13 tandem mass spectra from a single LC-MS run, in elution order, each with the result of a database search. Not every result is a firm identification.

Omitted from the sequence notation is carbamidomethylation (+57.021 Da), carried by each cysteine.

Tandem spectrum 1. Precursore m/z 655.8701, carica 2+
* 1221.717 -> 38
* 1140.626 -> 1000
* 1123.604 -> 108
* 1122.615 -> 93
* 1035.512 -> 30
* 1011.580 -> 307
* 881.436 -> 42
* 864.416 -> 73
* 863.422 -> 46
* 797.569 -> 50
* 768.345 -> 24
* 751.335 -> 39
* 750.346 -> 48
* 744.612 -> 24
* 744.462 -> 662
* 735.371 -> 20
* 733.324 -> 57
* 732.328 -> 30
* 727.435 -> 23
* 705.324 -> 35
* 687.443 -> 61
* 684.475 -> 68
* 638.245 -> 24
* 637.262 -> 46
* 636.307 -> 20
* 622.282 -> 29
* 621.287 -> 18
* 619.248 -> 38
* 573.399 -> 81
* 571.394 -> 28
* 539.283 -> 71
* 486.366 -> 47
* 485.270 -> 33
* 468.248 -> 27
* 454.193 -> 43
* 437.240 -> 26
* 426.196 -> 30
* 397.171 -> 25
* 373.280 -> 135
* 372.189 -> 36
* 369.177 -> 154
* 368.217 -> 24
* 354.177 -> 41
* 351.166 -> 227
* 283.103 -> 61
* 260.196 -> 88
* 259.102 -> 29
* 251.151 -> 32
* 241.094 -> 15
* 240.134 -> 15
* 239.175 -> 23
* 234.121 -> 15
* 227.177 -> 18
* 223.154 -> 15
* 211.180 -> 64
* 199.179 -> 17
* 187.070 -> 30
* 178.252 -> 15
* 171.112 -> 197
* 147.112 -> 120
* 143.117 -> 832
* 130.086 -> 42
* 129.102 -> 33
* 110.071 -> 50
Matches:
1. GIEN(-nh3)GIGNSILIK (0.75)
2. none of these (0.25)
Fragment ions:
ion	m/z
y1	147.112
y2	260.196
y3	373.280
y4	486.366
y5	573.399
y6	687.443
y7	744.462
y10	1011.580
y11	1140.626
b2	171.112
b4	397.171
b5	454.193
y1-H2O	129.102
y1-NH3	130.086
y7-NH3	727.435
y11-H2O	1122.615
y11-NH3	1123.604
a2	143.117
a4	369.177
a5	426.196
internal IL-CO	199.179
internal IL	227.177
internal GNS-H2O	241.094
internal GNS	259.102
internal IGNS	372.189

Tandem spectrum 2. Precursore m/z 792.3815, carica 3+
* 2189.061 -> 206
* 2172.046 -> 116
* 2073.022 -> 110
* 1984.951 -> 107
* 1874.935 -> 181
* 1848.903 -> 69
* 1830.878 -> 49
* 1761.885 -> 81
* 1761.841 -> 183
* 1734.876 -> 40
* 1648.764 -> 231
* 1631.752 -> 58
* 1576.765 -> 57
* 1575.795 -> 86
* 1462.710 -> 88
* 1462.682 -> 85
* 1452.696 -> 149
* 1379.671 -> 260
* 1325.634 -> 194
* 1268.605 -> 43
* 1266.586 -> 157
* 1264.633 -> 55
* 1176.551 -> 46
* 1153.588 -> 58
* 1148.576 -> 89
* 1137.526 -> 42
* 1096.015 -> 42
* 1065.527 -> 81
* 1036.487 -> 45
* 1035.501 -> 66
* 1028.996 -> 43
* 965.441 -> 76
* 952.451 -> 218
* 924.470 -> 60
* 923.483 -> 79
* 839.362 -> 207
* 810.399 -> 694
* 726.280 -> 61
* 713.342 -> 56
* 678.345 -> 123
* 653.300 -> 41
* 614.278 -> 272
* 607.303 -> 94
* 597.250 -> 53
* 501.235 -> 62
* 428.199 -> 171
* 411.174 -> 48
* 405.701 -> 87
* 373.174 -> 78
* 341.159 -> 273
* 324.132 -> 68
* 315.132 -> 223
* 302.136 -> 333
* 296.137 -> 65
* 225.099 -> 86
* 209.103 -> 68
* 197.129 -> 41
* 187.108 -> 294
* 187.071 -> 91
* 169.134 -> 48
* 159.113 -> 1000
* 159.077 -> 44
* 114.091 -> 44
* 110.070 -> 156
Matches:
1. SVDAQIIGEHGDTELPVWSHAN (0.99)
Order taken from the database: S1-V2, G8-E9, T13-E14, A21-N22
Fragment ions:
ion	m/z
y3	341.159
y4	428.199
y5	614.278
y6	713.342
y7	810.399
y7 2+	405.701
y8	923.483
y10	1153.588
y11	1268.605
y12	1325.634
y13	1462.682
y15	1648.764
y16	1761.841
y17	1874.935
y20	2189.061
b2	187.108
b3	302.136
b4	373.174
b5	501.235
b14	1452.696
b17	1761.885
b20	2172.046
y2-NH3	187.071
y3-NH3	324.132
y4-NH3	411.174
y5-NH3	597.250
y9-NH3	1035.501
y15-NH3	1631.752
y18-H2O	1984.951
y19-NH3 2+	1028.996
b13-H2O 2+	653.300
a2	159.113
internal PV-CO	169.134
internal PV	197.129
internal SH	225.099
internal SHA	296.137
internal DAQ	315.132
internal PVWSH	607.303
internal PVWSHA	678.345
immonium H	110.070

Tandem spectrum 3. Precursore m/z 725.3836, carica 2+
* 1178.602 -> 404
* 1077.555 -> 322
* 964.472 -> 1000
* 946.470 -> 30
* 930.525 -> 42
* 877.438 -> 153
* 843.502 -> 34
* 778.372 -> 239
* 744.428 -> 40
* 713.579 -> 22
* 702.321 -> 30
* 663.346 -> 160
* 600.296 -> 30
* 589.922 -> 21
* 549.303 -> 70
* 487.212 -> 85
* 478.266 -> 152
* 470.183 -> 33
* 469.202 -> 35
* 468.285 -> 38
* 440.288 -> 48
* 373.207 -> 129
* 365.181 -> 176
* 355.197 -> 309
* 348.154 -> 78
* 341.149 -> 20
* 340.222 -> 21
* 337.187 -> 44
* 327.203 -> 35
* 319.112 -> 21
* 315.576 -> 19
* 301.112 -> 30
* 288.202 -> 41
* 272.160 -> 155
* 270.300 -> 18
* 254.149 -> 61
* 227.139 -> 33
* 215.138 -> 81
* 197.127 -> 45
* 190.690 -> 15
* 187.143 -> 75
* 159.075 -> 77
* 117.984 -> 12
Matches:
1. TGLTISVDNAIW(diox)K (0.90)
Order taken from the database: T1-G2, W12-K13
Fragment ions:
ion	m/z
y2	365.181
y3	478.266
y4	549.303
y5	663.346
y6	778.372
y7	877.438
y8	964.472
y9	1077.555
y10	1178.602
b2	159.075
b3	272.160
b4	373.207
y2-NH3	348.154
y8-H2O	946.470
b3-H2O	254.149
b4-H2O	355.197
b5-H2O	468.285
internal LT-CO	187.143
internal LT-H2O	197.127
internal LT	215.138
internal DNA	301.112

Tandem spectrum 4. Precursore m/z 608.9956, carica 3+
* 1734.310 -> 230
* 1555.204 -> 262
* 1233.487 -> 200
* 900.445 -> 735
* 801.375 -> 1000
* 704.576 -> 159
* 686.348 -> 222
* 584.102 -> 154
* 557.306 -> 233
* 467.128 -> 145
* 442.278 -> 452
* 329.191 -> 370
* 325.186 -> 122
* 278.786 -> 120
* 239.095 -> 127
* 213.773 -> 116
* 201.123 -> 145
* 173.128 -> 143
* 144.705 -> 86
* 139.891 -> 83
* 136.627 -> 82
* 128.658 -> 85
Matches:
1. AASIAALDVIVDEDLPGR (0.90)
Order taken from the database: A1-I10, P16-R18
Fragment ions:
ion	m/z
y3	329.191
y4	442.278
y5	557.306
y6	686.348
y7	801.375
y8	900.445
b4-H2O	325.186
internal SI-CO	173.128
internal SI	201.123

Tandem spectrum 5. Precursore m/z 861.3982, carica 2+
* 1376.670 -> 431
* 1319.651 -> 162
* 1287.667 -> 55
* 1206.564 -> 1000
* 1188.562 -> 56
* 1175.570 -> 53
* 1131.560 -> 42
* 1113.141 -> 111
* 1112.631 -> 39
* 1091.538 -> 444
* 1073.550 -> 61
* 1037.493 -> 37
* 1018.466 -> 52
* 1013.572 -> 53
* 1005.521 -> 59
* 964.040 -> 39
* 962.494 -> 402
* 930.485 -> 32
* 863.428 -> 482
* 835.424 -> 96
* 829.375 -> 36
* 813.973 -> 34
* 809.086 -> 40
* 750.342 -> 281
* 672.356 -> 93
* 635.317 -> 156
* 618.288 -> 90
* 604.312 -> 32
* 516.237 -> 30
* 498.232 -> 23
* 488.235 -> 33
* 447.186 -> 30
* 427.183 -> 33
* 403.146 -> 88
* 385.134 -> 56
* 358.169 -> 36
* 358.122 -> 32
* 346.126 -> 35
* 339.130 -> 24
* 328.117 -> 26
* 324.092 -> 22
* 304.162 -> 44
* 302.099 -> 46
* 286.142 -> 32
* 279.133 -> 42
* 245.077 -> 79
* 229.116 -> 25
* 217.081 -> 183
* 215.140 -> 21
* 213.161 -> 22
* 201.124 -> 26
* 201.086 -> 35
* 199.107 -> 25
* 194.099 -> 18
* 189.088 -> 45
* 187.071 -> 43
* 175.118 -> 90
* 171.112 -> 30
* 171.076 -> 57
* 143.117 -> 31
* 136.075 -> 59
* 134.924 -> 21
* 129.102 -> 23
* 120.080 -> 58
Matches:
1. TDEGLDEVIDW(diox)IER (0.90)
Order taken from the database: T1-D2, W11-I12
Fragment ions:
ion	m/z
y1	175.118
y2	304.162
y4	635.317
y5	750.342
y6	863.428
y7	962.494
y8	1091.538
y9	1206.564
y10	1319.651
y11	1376.670
b2	217.081
b3	346.126
b4	403.146
y4-NH3	618.288
y9-H2O	1188.562
b3-H2O	328.117
b4-H2O	385.134
a2	189.088
internal GL-CO	143.117
internal GL	171.112
internal EG	187.071
internal LD-CO	201.124
internal VI	213.161
internal LD	229.116
internal DE	245.077
internal GLD	286.142
internal DEG	302.099
internal IDW(diox)	447.186

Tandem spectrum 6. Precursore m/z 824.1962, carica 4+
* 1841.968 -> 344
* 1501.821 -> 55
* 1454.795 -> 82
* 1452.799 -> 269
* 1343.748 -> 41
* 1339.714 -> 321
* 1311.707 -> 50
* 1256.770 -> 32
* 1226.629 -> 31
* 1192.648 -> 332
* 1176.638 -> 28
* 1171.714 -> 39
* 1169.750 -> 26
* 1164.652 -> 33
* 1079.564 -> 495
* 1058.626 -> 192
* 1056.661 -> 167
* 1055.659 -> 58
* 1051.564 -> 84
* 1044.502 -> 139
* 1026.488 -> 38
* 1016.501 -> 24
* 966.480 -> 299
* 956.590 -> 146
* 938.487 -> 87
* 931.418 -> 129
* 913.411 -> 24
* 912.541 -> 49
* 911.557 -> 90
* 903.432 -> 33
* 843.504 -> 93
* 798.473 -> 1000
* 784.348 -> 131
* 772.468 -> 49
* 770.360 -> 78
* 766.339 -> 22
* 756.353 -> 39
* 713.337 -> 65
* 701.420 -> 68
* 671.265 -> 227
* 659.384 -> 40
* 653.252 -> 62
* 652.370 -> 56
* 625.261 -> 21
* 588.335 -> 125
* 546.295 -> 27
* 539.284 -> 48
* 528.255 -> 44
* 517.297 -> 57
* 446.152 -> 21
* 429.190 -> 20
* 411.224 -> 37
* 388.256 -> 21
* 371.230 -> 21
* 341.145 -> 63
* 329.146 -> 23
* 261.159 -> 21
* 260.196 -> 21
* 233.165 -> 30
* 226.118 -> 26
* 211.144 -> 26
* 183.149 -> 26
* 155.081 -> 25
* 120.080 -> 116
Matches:
1. YHQVGQGPVLIFIPGAN(deam)GTGDIFLPLAEQLK (0.90)
Order taken from the database: Y1-Q3, G5-Q6, P8-V9, P14-N17, G18-T19, G20-D21, L30-K31
Fragment ions:
ion	m/z
y2	260.196
y3	388.256
y4	517.297
y5	588.335
y6	701.420
y7	798.473
y8	911.557
y9	1058.626
y10	1171.714
y12	1343.748
y14	1501.821
y18	1841.968
y20 2+	1051.564
y22 2+	1164.652
b3	429.190
b4	528.255
b6	713.337
b7	770.360
b9	966.480
b10	1079.564
b11	1192.648
b12	1339.714
b13	1452.799
y3-NH3	371.230
a9	938.487
internal GP	155.081
internal IP-CO	183.149
internal IP	211.144
internal PGA	226.118
internal IF-CO	233.165
internal IF	261.159
internal AEQ	329.146
internal PGAN(deam)	341.145
internal PLAE	411.224
internal PLAEQ	539.284
internal PLAEQL	652.370
immonium F	120.080

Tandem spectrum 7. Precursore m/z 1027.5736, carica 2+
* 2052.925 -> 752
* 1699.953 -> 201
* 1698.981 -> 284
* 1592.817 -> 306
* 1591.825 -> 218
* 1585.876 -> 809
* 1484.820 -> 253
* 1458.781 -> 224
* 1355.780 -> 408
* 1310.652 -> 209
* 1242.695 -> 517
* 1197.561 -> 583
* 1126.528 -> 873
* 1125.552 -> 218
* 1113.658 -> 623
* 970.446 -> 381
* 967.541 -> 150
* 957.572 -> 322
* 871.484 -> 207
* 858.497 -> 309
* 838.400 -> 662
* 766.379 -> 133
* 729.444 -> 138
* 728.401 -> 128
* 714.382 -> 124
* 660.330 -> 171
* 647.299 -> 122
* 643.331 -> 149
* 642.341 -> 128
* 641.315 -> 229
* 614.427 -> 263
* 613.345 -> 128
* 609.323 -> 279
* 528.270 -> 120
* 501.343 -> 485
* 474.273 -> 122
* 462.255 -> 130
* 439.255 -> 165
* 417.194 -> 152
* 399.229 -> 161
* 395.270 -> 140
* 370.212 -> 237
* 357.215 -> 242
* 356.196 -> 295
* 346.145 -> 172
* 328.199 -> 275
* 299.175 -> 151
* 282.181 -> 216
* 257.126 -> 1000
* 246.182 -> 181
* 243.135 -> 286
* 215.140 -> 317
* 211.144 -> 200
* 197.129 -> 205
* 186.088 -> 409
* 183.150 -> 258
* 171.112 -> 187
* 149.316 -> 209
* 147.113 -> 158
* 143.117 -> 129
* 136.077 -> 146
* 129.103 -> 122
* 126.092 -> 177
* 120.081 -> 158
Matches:
1. GQAVITEIEGVVEDIK(ac)LAK (0.85)
2. none of these (0.15)
Order taken from the database: G1-Q2, G10-V11, K16-A18
Fragment ions:
ion	m/z
y1	147.113
y4	501.343
y5	614.427
y6	729.444
y7	858.497
y8	957.572
y10	1113.658
y11	1242.695
y12	1355.780
y13	1484.820
y14	1585.876
y15	1698.981
b2	186.088
b3	257.126
b4	356.196
y1-H2O	129.103
y11-NH3 2+	613.345
a4	328.199
internal QAV	299.175
internal EDIK(ac)	528.270
immonium K(ac)-NH3	126.092
immonium K(ac)	143.117

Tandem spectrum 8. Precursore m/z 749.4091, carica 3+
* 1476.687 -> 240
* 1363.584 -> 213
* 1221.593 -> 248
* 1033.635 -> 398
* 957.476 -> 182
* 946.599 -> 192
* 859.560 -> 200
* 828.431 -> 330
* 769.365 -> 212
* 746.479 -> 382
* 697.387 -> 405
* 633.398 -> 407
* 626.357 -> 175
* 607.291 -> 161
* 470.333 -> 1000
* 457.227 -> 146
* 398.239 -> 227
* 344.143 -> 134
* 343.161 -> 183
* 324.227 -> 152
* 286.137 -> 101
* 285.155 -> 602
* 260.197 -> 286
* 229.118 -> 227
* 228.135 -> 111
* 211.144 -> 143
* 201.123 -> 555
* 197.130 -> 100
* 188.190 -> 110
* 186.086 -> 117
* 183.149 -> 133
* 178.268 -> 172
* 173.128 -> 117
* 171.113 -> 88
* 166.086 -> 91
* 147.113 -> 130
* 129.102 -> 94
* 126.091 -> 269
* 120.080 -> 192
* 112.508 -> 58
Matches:
1. NK(ac)ILDAMEANASSILYPILK (0.60)
2. (ac)-NKILDAMEANASSILYPILK (0.30)
Fragment ions (top candidate):
ion	m/z
y1	147.113
y2	260.197
y4	470.333
y5	633.398
y6	746.479
y7	859.560
y8	946.599
y9	1033.635
b2	285.155
b3	398.239
b5	626.357
b6	697.387
b7	828.431
b8	957.476
b11 2+	607.291
y1-H2O	129.102
internal SI-CO	173.128
internal PI-CO	183.149
internal AN	186.086
internal SI	201.123
internal PI	211.144
internal LD	229.118
internal PIL	324.227
immonium K(ac)-NH3	126.091

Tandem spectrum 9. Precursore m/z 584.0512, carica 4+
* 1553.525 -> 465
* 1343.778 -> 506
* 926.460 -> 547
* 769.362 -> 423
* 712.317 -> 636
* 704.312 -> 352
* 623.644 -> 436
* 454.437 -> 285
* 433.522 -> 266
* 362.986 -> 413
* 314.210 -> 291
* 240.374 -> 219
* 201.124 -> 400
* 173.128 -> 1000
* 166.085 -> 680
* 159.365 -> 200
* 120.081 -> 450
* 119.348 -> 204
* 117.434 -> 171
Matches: no confident match

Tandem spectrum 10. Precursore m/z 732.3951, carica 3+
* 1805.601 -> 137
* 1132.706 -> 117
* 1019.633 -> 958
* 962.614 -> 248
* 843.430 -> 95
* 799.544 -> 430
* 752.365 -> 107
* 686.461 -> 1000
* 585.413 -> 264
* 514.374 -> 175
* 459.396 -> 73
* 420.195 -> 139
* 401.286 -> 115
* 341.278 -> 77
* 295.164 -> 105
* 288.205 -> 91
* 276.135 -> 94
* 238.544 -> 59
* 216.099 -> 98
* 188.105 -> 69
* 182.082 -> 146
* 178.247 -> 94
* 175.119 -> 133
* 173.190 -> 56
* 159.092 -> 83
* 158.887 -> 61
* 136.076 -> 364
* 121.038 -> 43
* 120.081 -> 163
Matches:
1. NTFGIWGDGNLGYITAILLR via the M+1 peak (0.99)
Order taken from the database: N1-T2, F3-G4, I5-N10
Fragment ions:
ion	m/z
y1	175.119
y2	288.205
y3	401.286
y4	514.374
y5	585.413
y6	686.461
y7	799.544
y8	962.614
y9	1019.633
y10	1132.706
b2	216.099
b4	420.195
a2	188.105
immonium F	120.081
immonium Y	136.076
immonium W	159.092

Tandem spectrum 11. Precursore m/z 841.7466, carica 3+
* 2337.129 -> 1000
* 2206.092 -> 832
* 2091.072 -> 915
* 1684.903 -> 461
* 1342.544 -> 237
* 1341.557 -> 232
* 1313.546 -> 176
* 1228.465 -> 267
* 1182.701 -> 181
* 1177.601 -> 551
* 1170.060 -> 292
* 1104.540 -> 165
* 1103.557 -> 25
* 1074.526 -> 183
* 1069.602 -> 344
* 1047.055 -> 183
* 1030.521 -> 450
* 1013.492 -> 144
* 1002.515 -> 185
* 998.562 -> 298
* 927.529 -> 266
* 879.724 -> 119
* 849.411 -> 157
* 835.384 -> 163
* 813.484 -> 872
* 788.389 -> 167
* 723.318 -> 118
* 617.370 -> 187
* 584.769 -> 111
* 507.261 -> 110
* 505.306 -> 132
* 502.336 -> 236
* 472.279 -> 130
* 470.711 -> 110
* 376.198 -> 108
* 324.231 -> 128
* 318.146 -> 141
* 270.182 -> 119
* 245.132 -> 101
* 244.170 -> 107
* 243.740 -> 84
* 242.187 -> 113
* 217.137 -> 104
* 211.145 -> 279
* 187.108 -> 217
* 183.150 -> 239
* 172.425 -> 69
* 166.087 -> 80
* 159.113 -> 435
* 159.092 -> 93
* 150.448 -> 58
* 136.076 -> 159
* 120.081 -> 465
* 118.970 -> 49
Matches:
1. SVMDSGFDGYFLIAANPVDILTR with a sodium ion in place of a proton (+21.982 Da) (unlocalised) (0.90)
Fragment ions:
ion	m/z
y4	502.336
y5	617.370
y7	813.484
y8	927.529
y9	998.562
y10	1069.602
y11	1182.701
y18 2+	1002.515
y19	2091.072
y20	2206.092
y20 2+	1103.557
y21	2337.129
b2	187.108
b3	318.146
b11	1228.465
b12	1341.557
a2	159.113
a12	1313.546
immonium F	120.081
immonium Y	136.076

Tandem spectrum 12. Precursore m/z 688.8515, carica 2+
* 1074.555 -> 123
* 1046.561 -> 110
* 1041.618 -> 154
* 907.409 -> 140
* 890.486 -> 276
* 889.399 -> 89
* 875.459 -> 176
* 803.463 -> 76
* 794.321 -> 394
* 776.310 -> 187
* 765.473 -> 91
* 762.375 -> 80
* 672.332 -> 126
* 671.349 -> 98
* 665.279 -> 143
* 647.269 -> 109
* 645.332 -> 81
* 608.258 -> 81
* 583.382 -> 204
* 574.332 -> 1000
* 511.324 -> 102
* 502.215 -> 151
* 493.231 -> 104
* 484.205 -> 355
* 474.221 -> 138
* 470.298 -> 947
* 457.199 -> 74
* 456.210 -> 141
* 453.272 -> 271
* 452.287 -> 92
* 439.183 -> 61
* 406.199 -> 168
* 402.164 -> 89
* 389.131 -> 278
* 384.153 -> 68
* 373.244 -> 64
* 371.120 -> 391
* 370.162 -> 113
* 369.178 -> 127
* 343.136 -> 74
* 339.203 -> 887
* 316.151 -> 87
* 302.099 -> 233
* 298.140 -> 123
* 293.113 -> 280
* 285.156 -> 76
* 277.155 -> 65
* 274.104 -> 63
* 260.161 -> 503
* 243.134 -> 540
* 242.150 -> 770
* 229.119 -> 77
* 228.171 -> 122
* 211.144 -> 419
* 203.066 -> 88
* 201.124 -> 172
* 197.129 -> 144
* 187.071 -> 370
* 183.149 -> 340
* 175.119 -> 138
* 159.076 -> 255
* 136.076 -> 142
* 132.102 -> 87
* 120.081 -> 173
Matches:
1. DADSLYEIPLQL (0.99)
Order taken from the database: D1-A2
Fragment ions:
ion	m/z
y1	132.102
y2	260.161
y3	373.244
y4	470.298
y5	583.382
b2	187.071
b3	302.099
b4	389.131
b5	502.215
b6	665.279
b7	794.321
b8	907.409
y2-H2O	242.150
y2-NH3	243.134
y4-H2O	452.287
y4-NH3	453.272
b4-H2O	371.120
b5-H2O	484.205
b6-H2O	647.269
b7-H2O	776.310
b8-H2O	889.399
a2	159.076
a3	274.104
a5	474.221
internal IP-CO	183.149
internal SL	201.124
internal DS	203.066
internal IP	211.144
internal LY	277.155
internal YE	293.113
internal DSL-H2O	298.140
internal DSL	316.151
internal PLQ	339.203
internal LYE	406.199
internal SLYE	493.231
immonium Y	136.076

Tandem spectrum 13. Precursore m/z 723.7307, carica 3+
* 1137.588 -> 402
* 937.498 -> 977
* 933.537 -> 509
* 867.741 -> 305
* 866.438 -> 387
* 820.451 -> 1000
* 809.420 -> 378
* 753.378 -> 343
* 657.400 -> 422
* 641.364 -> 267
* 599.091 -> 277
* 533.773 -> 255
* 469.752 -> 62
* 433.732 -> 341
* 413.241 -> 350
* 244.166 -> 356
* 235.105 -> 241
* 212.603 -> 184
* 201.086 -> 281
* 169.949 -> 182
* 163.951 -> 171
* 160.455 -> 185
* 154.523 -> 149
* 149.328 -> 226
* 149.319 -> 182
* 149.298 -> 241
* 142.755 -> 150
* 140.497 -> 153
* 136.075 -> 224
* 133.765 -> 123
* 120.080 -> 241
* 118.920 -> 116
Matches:
1. (ac)-KLEPQDIAEAVLYALTQPK (0.50)
2. K(ac)LEPQDIAEAVLYALTQPK (0.35)
3. none of these (0.15)
Fragment ions (top candidate):
ion	m/z
y2	244.166
y6	657.400
y7	820.451
y8	933.537
b3	413.241
b6	753.378
b7 2+	433.732
b8	937.498
b9 2+	533.773
b10	1137.588
internal AE	201.086
immonium Y	136.075

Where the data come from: Taxonomy: Staphylococcus aureus. Enzyme used for proteolysis: trypsin. The measurements were made on Orbitrap Fusion Lumos.